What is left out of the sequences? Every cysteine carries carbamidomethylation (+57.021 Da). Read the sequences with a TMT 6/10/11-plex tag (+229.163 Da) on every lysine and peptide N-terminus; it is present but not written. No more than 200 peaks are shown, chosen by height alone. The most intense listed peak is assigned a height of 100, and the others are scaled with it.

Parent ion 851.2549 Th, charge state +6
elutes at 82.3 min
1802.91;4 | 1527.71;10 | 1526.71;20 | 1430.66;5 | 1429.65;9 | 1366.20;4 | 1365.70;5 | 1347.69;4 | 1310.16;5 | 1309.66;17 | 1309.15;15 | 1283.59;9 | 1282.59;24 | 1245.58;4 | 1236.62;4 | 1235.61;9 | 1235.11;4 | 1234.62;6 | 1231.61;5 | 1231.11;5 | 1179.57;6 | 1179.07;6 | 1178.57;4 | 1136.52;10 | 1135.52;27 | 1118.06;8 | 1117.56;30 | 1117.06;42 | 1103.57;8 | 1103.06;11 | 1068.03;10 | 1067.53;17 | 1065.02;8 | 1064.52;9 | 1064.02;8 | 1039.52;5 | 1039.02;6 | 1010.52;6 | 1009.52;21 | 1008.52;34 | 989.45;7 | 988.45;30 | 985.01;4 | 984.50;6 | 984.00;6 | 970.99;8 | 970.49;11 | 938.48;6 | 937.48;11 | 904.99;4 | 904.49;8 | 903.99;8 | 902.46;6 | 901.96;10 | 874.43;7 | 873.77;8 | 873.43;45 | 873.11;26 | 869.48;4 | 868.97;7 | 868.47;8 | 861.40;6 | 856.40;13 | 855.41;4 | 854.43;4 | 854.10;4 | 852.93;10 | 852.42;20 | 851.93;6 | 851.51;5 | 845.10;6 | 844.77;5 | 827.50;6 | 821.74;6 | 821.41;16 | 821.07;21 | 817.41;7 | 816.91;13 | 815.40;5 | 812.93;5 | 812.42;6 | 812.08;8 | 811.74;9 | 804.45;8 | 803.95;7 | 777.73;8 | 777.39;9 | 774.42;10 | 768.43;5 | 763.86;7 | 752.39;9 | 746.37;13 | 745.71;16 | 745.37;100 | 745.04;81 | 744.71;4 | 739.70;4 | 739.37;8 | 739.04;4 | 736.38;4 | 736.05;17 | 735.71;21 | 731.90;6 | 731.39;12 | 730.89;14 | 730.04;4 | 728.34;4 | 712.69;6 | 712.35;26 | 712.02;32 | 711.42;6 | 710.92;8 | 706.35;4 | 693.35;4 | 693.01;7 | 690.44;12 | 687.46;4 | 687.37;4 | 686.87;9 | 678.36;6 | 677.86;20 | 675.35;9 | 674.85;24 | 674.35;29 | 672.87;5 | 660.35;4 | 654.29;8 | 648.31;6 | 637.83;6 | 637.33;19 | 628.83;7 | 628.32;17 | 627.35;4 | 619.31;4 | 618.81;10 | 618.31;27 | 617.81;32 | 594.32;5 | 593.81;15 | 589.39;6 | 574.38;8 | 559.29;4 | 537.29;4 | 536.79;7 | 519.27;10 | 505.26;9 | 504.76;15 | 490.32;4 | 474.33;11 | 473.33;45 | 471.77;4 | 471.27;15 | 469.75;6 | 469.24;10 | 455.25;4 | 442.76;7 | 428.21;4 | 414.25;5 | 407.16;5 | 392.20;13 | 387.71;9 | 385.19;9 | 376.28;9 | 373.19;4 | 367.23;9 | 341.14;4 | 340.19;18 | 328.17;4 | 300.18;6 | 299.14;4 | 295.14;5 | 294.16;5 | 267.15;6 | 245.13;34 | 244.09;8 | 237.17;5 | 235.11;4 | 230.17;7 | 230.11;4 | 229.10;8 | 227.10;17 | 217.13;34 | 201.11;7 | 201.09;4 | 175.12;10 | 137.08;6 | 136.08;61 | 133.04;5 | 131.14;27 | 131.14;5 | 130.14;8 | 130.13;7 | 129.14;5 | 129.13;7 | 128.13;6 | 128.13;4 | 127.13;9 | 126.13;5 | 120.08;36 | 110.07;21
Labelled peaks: 110.07 imm(H), 120.08 imm(F), 126.13 tag reporter, 127.13 tag reporter, 128.13 tag reporter, 128.13 tag reporter, 129.13 tag reporter, 129.14 tag reporter, 130.13 tag reporter, 130.14 tag reporter, 131.14 tag reporter, 131.14 tag reporter, 133.04 imm(C(cam)), 136.08 imm(Y), 137.08 imm(Y) isotope, 230.17 cleaved tag, 237.17 y2 2+, 340.19 internal-PEL, 367.23 b1, 376.28 y1, 387.71 b4 2+, 407.16 internal-YNE, 469.24 b5 2+, 469.75 b5 2+ isotope, 473.33 y2, 474.33 y2 isotope, 504.76 b6 2+, 505.26 b6 2+ isotope, 574.38 y3, 617.81 b8 2+, 618.31 b8 2+ isotope, 618.81 b8 2+ 2nd isotope, 619.31 b8 2+ 3rd isotope, 627.35 b3, 674.35 b9 2+, 674.85 b9 2+ isotope, 675.35 b9 2+ 2nd isotope, 687.46 y4, 710.92 y8 2+, 711.42 y8 2+ isotope, 730.89 b10 2+, 731.39 b10 2+ isotope, 731.90 b10 2+ 2nd isotope, 768.43 y9 2+, 774.42 b4, 803.95 y10 2+, 804.45 y10 2+ isotope, 868.47 y11 2+, 868.97 y11 2+ isotope, 869.48 y11 2+ 2nd isotope, 903.99 y12 2+, 904.49 y12 2+ isotope, 904.99 y12 2+ 2nd isotope, 937.48 b5, 938.48 b5 isotope, 984.00 y13 2+, 984.50 y13 2+ isotope, 985.01 y13 2+ 2nd isotope, 1008.52 b6, 1009.52 b6 isotope, 1010.52 b6 2nd isotope, 1064.02 y14 2+, 1064.52 y14 2+ isotope, 1065.02 y14 2+ 2nd isotope, 1178.57 y16 2+, 1179.07 y16 2+ isotope, 1179.57 y16 2+ 2nd isotope, 1234.62 b8, 1347.69 b9
Sequence: HPYFYAPELLYYAEQYNEILTQCCAEADKESCLTPK - 0.99
Theoretical neutral mass: 5101.4796 Da | Mass error: +1.2 ppm | Bond coverage: 20 of 35 | From protein: Albumin (Alb, P07724) | Location: 170-205 | Protein's organism: Mus musculus | Measured neutral mass: 5101.486 Da | Residues the ladder does not order: P2-Y3, P7-E8, Y11-L20, T21-Q22, K29-C32
Likely also present: LFVTHGGMNSVMEAVHHGVPMVGIPFFFDQPENMVR [z=5] - 175.12 y1, 490.32 b2, 519.27 y4, 589.39 b3, 648.31 y5, 690.44 b4, 745.37 y6, 827.50 b5, 873.43 y7, 988.45 y8, 1135.52 y9, 1282.59 y10, 1429.65 y11, 1526.71 y12, 1802.91 b15

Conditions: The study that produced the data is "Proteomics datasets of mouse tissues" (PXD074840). The biological material was derived from Mus musculus. Sample details: strain: C57BL/6N; sex: male and female mixed in TMT set. The proteins had been digested by trypsin. Precursors were fragmented using HCD; instrument: Orbitrap Exploris 240.